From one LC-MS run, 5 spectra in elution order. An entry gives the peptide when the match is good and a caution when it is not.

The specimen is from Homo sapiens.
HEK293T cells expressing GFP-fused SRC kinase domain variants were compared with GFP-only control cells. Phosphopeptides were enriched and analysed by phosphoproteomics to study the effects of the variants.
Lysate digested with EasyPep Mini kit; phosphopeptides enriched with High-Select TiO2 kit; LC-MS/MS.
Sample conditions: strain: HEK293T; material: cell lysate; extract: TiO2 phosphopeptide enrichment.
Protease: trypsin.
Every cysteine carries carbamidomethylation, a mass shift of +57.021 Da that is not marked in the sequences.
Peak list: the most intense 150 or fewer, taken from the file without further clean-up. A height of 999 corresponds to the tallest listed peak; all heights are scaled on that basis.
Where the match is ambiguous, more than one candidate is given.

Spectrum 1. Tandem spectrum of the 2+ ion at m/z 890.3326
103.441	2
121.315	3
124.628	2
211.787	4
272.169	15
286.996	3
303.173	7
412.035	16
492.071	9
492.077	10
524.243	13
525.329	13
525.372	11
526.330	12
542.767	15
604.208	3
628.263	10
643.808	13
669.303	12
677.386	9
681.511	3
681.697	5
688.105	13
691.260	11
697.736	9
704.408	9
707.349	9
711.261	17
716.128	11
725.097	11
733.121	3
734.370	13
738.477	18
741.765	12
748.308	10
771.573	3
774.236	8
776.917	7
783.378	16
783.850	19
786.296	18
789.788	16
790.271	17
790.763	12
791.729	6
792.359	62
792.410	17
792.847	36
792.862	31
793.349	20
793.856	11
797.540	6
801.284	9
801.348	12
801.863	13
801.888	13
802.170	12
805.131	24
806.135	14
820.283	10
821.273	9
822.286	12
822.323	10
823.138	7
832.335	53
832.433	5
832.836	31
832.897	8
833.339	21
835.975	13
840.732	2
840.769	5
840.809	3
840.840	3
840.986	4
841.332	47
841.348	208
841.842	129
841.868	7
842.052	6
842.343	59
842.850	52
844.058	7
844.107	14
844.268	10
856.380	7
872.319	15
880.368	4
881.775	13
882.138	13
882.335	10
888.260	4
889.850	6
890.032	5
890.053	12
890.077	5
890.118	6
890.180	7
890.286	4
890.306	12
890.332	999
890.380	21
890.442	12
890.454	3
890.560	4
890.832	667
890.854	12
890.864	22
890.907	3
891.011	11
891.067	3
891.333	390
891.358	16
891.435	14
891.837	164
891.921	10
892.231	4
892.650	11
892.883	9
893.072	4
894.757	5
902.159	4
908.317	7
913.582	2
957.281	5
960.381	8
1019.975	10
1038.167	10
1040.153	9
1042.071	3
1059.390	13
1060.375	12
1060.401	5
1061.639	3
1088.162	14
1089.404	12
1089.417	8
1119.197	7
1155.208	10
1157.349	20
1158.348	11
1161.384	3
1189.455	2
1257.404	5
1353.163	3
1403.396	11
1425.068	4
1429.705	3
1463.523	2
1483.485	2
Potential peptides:
- LSGEHS[Phospho]ESS[Phospho]T[Phospho]PRPR	very low
- LSGEHS[Phospho]ES[Phospho]ST[Phospho]PRPR	very low
- LSGEHS[Phospho]ES[Phospho]S[Phospho]TPRPR	very low
Positional isomers that this scan does not fully resolve.
Interpreted peaks (best match):
- 272.169: y2 +PR
- 525.329: y4 +PR
- 960.381: y7 +SS[Phospho]T[Phospho]
- 1089.417: y8 +E
- 790.271: y12++
- 524.243: b5
- 820.283: b7 +S[Phospho]E
- 1157.349: b10-H3PO4
- 841.348: precursor-H3PO4++
- 890.332: precursor++
- 841.842: precursor-H3PO4++ isotope
- 842.343: precursor-H3PO4++ 2nd isotope
- 842.850: precursor-H3PO4++ 3rd isotope
- 1158.348: b10-H3PO4 isotope

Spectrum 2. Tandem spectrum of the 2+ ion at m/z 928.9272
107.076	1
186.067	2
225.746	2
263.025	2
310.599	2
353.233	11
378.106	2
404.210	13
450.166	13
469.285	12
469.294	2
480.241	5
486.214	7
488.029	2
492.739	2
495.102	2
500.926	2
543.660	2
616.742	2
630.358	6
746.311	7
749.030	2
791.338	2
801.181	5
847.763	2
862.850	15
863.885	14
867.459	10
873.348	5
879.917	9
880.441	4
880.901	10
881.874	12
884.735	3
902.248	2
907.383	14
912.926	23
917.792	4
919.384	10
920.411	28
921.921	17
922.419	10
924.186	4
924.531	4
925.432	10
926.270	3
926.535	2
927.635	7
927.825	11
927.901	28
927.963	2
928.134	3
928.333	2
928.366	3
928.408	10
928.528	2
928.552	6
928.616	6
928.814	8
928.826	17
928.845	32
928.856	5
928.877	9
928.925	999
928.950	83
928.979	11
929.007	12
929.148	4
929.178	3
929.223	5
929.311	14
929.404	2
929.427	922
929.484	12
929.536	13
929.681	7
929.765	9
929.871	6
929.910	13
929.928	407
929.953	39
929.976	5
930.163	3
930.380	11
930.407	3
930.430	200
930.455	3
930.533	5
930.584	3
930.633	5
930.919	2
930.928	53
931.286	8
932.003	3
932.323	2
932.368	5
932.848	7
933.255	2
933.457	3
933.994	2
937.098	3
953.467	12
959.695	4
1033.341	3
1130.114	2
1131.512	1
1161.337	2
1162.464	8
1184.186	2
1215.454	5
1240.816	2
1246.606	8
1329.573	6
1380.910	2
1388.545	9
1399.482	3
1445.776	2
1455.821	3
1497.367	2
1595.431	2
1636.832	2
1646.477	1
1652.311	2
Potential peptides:
- RLGAAPEEESAY[Phospho]VAGEK	low
Interpreted peaks:
- 404.210: y4
- 746.311: y6 +Y[Phospho]V
- 1162.464: y10
- 1388.545: y12 +PE
- 469.285: b5
- 953.467: b9
- 791.338: b15++
- 879.917: precursor-H3PO4++
- 920.411: precursor-NH3++
- 928.925: precursor++

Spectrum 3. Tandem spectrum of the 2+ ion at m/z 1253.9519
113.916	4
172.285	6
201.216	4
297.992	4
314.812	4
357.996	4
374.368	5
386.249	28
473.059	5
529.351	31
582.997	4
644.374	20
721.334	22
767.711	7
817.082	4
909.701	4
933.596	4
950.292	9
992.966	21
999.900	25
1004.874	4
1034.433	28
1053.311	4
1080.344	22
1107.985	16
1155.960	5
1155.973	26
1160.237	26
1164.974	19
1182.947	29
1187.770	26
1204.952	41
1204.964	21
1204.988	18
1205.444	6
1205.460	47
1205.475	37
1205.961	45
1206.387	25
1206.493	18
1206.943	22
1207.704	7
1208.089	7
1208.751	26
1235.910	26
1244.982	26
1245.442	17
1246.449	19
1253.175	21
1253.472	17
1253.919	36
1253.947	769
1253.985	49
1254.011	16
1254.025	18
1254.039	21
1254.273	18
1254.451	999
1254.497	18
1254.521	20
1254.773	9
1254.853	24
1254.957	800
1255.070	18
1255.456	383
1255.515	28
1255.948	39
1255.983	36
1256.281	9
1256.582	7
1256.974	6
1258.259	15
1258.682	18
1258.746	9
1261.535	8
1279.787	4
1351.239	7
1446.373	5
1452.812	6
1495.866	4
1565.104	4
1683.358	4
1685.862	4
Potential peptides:
- RKTS[Phospho]S[Phospho]DDES[Phospho]EEDEDDLLQR	low
- RKT[Phospho]SS[Phospho]DDES[Phospho]EEDEDDLLQR	very low
- RKT[Phospho]S[Phospho]SDDES[Phospho]EEDEDDLLQR	very low
Positional isomers that this scan does not fully resolve.
Interpreted peaks (best match):
- 529.351: y4
- 644.374: y5 +D
- 1261.535: y10
- 386.249: b3 +RKT
- 950.292: b7
- 1204.964: precursor-H3PO4++
- 1245.442: precursor-NH3++
- 1253.947: precursor++
- 1205.460: precursor-H3PO4++ isotope
- 1205.961: precursor-H3PO4++ 2nd isotope

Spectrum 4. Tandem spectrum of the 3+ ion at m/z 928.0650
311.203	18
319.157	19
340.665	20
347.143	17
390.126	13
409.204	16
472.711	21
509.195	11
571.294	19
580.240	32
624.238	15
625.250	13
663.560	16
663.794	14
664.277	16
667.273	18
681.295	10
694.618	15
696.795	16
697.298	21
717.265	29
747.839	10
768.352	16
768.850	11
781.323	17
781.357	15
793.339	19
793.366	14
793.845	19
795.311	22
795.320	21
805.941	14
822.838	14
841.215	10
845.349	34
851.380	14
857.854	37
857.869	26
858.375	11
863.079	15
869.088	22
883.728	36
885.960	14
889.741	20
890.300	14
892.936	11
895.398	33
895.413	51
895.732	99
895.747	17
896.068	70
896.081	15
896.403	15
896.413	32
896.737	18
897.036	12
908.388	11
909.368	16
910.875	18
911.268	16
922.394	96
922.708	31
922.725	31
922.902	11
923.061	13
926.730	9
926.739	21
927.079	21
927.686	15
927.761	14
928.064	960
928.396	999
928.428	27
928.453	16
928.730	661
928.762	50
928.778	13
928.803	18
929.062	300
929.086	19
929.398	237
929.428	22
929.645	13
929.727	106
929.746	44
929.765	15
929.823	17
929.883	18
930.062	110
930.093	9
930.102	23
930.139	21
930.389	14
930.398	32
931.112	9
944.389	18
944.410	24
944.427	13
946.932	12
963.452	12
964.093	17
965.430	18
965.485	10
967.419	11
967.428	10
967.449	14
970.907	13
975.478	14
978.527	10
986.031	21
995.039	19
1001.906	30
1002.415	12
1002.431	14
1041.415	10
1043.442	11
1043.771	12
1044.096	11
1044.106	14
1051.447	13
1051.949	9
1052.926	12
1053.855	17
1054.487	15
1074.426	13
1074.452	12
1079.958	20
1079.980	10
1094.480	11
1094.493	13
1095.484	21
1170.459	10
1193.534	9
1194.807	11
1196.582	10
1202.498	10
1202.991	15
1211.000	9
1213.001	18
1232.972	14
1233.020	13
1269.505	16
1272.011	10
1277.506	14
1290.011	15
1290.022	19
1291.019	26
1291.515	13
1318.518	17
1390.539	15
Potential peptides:
- KLS[Phospho]SERPSS[Phospho]DGEGVVENGITTCN[Deamidated]GK	low
Interpreted peaks:
- 319.157: y3 +N[Deamidated]GK
- 580.240: y5 +TC
- 681.295: y6 +T
- 851.380: y8 +GI
- 1094.480: y10 +EN
- 1193.534: y11 +V
- 768.352: y15++
- 625.250: b5
- 781.357: b6 +R
- 965.430: b8 +PS
- 624.238: b10++ +S[Phospho]D
- 717.265: b12++ +GE
- 795.320: b14++ +GV
- 909.368: b16++ +VE
- 1051.447: b19++ +NGI
- 1290.022: b23++
- 1318.518: b24++ +G
- 311.203: b3-H3PO4
- 696.795: b13-H3PO4++
- 895.398: precursor-H3PO4+++
- 922.394: precursor-NH3+++
- 697.298: b13-H3PO4++ isotope
- 768.850: y15++ isotope
- 895.732: precursor-H3PO4+++ isotope
- 896.068: precursor-H3PO4+++ 2nd isotope
- 896.403: precursor-H3PO4+++ 3rd isotope
- 922.725: precursor-NH3+++ isotope
- 923.061: precursor-NH3+++ 2nd isotope
- 1051.949: b19++ isotope

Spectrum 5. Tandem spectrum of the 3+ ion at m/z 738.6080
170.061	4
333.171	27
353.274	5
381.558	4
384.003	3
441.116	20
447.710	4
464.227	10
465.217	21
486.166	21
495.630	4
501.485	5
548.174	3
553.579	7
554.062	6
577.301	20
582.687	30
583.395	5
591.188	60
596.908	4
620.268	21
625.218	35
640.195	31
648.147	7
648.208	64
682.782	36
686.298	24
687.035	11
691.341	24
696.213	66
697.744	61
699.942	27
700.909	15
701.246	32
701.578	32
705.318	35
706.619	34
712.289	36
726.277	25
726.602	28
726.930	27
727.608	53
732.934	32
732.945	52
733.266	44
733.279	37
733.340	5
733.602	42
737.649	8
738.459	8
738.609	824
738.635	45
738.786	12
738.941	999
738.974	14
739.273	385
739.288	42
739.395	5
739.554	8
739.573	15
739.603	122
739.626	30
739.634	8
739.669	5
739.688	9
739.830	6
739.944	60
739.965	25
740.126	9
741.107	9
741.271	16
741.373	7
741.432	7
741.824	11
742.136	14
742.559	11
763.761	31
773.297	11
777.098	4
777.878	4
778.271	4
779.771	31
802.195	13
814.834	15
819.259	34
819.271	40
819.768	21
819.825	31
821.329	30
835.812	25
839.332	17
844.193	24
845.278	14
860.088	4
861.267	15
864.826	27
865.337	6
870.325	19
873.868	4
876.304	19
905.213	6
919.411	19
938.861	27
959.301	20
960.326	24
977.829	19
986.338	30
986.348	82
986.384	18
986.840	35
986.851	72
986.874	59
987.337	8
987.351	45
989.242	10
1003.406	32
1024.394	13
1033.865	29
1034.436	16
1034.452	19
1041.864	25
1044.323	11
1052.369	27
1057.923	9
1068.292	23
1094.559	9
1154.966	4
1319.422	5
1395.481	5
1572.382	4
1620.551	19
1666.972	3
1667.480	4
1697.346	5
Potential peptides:
- LEY[Phospho]NY[Phospho]NSHNVY[Phospho]IMADK	fairly high
Modifications: phosphorylation on Y3, phosphorylation on Y5 and phosphorylation on Y11 | Monoisotopic mass: 2212.7979 Da | Protein: Green fluorescent protein (GFP, P42212)
Interpreted peaks:
- 333.171: y3 +ADK
- 577.301: y5 +IM
- 919.411: y7 +VY[Phospho]
- 686.298: y11++
- 864.826: y13++ +NY[Phospho]
- 986.338: y14++ +Y[Phospho]
- 700.909: y15+++ +E
- 486.166: b3 +LEY[Phospho]
- 1044.323: b7
- 591.188: b8++ +H
- 648.208: b9++ +N
- 697.744: b10++ +V
- 819.259: b11++ +Y[Phospho]
- 620.268: y10-H2O++
- 977.829: y14-NH3++
- 1041.864: y15-H2O++
- 732.934: precursor-NH3+++
- 738.609: precursor+++
- 701.246: y15+++ isotope
- 701.578: y15+++ 2nd isotope
- 733.266: precursor-NH3+++ isotope
- 733.602: precursor-NH3+++ 2nd isotope
- 738.941: precursor+++ isotope
- 739.273: precursor+++ 2nd isotope
- 819.768: b11++ isotope
- 986.840: y14++ isotope
- 987.337: y14++ 2nd isotope